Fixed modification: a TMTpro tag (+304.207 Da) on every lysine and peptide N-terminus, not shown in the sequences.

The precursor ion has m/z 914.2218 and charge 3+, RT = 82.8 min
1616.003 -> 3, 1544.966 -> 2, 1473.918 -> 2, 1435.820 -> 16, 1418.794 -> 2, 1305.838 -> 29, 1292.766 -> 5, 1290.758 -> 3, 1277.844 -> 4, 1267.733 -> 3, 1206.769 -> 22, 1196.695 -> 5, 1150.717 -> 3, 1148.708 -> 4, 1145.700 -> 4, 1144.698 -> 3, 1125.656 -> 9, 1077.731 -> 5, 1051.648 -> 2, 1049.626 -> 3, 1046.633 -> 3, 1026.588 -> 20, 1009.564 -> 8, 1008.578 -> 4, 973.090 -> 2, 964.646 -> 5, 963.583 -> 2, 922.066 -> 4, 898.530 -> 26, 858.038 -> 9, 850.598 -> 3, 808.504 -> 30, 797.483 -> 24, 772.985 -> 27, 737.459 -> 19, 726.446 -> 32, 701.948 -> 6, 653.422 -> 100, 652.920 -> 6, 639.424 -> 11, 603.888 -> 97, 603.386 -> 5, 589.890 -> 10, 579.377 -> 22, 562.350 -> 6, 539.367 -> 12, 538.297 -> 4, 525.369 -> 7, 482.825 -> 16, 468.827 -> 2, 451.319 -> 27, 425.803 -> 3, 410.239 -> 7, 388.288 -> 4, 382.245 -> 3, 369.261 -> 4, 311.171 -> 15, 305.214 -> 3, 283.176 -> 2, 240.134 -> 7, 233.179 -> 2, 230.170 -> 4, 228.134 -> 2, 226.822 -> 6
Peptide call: KLNIEVPAAAVQTAFQK - 99%
Elemental formula: C107[13C]21H213N25[15N]6O33
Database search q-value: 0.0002
From protein: Trigger factor (tig, Q6MH01)
Position in protein: 14-30
Organism: Bdellovibrio bacteriovorus
Matched peaks:
653.422 → b6++
603.888 → b5++
726.446 → y3
808.504 → b10++
1305.838 → b6
772.985 → b9++
451.319 → y1
898.530 → y5
797.483 → y4
1206.769 → b5
579.377 → y2
1026.588 → y6
482.825 → b3++
1435.820 → y11
311.171 → int(PAAA)
539.367 → b4++
858.038 → b11++
1125.656 → y7
1009.564 → y6-NH3
240.134 → int(PAA)
410.239 → int(PAAAV)
701.948 → b7++
562.350 → y2-NH3
1196.695 → y8
1077.731 → b4
964.646 → b3
369.261 → b1++
538.297 → int(PAAAVQ)
1277.844 → a6
922.066 → b12++
1008.578 → y6-H2O
1267.733 → y9
305.214 → intact tag
850.598 → b2
425.803 → b2++
1616.003 → b10
963.583 → b13-H2O++
1418.794 → y11-NH3
1473.918 → b8
1544.966 → b9
228.134 → int(LN)

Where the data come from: Sample from Bdellovibrio bacteriovorus HD100. Experimental condition: strain: HD100 and K-12 MG1655; material: cell pellet; genotype: wild type; medium: Ca/HEPES buffer. Digest: trypsin. Acquired on Orbitrap Fusion Lumos.